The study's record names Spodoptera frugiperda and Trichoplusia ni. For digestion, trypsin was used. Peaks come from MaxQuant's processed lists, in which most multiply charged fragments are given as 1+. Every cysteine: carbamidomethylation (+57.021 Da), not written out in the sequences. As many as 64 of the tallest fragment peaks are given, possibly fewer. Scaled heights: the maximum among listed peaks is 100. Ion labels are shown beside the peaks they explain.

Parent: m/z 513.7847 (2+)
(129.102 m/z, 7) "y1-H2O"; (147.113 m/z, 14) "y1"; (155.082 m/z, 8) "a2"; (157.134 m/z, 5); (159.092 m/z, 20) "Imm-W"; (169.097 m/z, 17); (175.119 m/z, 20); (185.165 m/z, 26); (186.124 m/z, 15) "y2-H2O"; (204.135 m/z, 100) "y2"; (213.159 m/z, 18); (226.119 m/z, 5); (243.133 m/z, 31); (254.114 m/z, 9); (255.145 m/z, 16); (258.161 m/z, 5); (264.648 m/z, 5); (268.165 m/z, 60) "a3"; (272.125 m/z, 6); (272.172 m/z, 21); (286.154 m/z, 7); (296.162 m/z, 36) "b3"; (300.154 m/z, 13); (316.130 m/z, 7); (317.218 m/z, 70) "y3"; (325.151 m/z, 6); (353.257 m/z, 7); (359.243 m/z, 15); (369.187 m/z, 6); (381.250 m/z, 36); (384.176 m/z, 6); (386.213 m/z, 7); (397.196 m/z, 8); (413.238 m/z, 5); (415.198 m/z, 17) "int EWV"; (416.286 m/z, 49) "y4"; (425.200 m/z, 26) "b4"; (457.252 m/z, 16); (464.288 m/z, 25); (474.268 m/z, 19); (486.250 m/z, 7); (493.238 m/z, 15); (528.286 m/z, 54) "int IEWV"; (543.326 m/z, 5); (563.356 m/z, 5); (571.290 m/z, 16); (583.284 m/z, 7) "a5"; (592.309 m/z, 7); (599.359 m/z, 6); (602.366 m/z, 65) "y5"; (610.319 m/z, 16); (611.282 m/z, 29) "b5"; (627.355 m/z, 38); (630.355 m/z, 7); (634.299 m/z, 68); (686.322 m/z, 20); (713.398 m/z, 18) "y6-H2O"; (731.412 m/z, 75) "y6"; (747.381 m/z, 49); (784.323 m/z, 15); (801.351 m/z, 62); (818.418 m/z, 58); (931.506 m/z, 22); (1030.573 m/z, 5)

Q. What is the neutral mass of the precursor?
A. Neutral mass = 2 × (m/z − 1.00728) = 1025.555 Da.

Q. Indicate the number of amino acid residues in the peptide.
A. The peptide has 9 residues.

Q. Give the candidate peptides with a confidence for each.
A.
- [Gln->pyro-Glu]-QAIEWVIGK 99%

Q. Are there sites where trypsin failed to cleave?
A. No missed cleavages.